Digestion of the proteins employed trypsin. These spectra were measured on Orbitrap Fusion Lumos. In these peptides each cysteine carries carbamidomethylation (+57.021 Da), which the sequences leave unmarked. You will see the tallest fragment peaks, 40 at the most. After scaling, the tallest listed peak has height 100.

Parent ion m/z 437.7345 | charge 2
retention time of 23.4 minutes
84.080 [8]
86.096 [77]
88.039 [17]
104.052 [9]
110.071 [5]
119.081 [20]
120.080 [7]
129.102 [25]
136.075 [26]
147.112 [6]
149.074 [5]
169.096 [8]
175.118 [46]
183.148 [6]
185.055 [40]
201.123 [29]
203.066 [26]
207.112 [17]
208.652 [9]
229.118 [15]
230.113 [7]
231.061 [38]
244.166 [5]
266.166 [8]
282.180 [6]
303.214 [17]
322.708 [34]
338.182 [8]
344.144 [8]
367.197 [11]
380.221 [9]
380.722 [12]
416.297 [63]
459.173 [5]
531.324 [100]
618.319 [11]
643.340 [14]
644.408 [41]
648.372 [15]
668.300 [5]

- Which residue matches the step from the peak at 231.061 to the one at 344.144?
  A residue mass of 113.084, that of leucine or isoleucine (L/I), matches the observed gap of 113.083.

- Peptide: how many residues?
  7 residues in total.

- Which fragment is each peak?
  y1+ (175.118); y2+ (303.214); y3+ (416.297); y4+ (531.324); y4++ (266.166); y5+ (644.408); y5++ (322.708); y6++ (380.221); b2+ (231.061); b3+ (344.144); b4+ (459.173); a1+ (88.039); a2+ (203.066); int DL-CO (201.123); int DL (229.118); imm(K-NH3) (84.080); imm(L/I) (86.096)

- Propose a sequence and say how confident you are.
  DDLDLKR
Posterior probability: 99%

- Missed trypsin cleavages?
  1 left uncut: after K6.

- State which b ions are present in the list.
  b2, b3 and b4.